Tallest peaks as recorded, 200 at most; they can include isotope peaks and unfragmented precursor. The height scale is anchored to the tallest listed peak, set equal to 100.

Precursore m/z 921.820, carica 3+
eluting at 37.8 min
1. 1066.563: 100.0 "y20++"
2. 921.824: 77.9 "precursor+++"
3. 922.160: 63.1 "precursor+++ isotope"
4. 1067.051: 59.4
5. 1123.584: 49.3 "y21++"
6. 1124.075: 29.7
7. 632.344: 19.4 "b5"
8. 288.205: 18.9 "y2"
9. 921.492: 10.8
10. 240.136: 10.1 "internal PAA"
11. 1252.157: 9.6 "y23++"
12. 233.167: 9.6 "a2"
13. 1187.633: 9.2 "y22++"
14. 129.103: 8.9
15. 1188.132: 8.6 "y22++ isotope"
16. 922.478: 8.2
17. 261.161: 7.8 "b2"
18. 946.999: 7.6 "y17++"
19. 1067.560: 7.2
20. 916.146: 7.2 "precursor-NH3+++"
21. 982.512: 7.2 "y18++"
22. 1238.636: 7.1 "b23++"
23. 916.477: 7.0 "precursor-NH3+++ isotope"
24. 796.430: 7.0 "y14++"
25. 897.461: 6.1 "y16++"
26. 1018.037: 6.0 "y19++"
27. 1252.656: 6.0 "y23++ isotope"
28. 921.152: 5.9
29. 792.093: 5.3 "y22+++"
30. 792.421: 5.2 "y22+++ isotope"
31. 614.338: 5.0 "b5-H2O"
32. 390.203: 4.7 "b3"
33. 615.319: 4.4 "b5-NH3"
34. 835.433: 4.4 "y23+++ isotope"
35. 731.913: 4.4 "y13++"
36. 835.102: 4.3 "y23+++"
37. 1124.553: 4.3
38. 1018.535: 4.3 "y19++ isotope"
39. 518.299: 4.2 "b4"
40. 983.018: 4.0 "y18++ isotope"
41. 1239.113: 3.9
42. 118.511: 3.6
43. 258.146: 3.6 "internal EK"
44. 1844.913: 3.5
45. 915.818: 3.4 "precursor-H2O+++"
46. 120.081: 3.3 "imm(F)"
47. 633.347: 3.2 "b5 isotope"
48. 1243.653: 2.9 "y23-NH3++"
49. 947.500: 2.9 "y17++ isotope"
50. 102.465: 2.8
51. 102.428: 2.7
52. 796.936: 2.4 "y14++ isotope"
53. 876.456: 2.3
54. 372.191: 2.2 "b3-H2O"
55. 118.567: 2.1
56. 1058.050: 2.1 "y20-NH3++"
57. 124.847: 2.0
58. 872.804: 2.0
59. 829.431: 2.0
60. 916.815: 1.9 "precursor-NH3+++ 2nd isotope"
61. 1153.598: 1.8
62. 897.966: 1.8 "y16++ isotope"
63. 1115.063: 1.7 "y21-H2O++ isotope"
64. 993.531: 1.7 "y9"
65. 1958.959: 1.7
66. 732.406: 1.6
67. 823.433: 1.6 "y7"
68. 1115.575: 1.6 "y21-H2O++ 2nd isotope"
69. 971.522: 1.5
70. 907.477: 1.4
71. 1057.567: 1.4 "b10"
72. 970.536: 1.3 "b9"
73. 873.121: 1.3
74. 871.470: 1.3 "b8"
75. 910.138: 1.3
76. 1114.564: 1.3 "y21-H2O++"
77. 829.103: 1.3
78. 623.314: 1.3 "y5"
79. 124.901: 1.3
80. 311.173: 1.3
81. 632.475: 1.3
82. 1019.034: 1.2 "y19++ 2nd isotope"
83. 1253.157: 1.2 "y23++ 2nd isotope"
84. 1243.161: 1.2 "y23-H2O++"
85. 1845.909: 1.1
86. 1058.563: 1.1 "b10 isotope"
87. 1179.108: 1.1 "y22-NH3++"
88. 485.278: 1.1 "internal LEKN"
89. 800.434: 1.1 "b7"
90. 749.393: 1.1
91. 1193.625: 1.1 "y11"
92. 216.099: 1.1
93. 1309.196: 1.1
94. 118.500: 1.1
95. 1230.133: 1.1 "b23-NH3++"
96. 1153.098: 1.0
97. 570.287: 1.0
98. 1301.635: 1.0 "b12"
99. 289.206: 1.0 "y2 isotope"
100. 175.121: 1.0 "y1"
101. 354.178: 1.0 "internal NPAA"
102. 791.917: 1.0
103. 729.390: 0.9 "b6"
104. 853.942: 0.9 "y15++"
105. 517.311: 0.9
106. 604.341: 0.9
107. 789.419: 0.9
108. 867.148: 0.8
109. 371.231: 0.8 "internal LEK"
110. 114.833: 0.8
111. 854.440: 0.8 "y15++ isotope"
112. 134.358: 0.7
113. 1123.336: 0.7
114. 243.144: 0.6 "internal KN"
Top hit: FLEKNPAAVSDELRAEAVSLGYDLR (almost certain, 99%)
Modified residues: none
Formula: C122H195N33O40
Calculated mass: 2762.4239 Da
Intensity explained: 74%
Bond coverage: 17 of 24
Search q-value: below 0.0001
Residues whose order the peaks leave open: F1-L2, L13-R14, A15-E16, A17-V18, S19-L20, G21-D23

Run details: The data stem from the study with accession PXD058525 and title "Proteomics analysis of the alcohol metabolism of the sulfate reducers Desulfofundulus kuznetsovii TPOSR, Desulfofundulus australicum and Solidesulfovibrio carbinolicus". Experimental condition: material: cells; genotype: wild type; treatment: electron donor: ethanol; dose: 20 mM; medium: sulfate basal medium with cobalt and vitamin B12; time: mid-exponential phase. Protein cleavage by trypsin. Spectra were acquired by HCD fragmentation; the instrument was Orbitrap Exploris 480.